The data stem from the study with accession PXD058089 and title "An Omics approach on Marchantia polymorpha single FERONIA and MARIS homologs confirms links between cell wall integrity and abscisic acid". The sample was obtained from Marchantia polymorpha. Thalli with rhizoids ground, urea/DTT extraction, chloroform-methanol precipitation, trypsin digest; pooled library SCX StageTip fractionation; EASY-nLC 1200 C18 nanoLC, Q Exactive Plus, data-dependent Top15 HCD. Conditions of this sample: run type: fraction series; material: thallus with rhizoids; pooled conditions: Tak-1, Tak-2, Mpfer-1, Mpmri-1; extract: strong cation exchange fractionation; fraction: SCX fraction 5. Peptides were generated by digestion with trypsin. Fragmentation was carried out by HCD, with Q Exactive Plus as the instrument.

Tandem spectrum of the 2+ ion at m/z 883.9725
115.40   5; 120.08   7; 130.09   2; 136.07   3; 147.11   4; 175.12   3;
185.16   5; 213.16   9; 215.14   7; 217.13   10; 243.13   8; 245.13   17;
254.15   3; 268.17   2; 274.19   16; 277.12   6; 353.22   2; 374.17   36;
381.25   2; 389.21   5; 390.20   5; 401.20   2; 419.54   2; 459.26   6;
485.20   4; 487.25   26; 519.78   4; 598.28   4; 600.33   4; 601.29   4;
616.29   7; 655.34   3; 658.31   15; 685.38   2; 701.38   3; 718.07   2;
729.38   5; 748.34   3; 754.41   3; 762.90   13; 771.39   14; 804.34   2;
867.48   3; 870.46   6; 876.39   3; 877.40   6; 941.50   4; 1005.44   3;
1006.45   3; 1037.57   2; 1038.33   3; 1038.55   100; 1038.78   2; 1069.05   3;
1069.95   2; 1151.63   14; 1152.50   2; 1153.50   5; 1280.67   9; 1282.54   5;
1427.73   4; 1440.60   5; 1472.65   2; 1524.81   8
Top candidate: IEPFELPAVLGPN(deam)DVR (prob. 0.98)
Modifications: deamidation on N13 | Formula: C81H127N19O25 | Calculated mass: 1765.9251 Da | Error: +3.1 ppm | Bond coverage: 13 of 15 | Measured neutral mass: 1765.930 Da | Order not fixed by the main ion series: I1-E2, P12-N13
Fragment annotation:
* 175.12 = y1
* 274.19 = y2
* 389.21 = y3
* 601.29 = y5
* 658.31 = y6
* 771.39 = y7
* 870.46 = y8
* 941.50 = y9
* 1038.55 = y10
* 519.78 = y10++
* 1151.63 = y11
* 1280.67 = y12
* 1427.73 = y13
* 1524.81 = y14
* 762.90 = y14++
* 243.13 = b2
* 487.25 = b4
* 616.29 = b5
* 729.38 = b6
* 598.28 = b5-H2O
* 215.14 = a2
* 459.26 = a4
* 701.38 = a6
* 185.16 = int(VL-CO)
* 213.16 = int(VL)
* 217.13 = int(PF-CO)
* 245.13 = int(PF)
* 268.17 = int(PAV)
* 277.12 = int(FE)
* 374.17 = int(EPF)
* 381.25 = int(LPAV)
* 390.20 = int(FEL)
* 655.34 = int(PFELPA)
* 120.08 = immonium F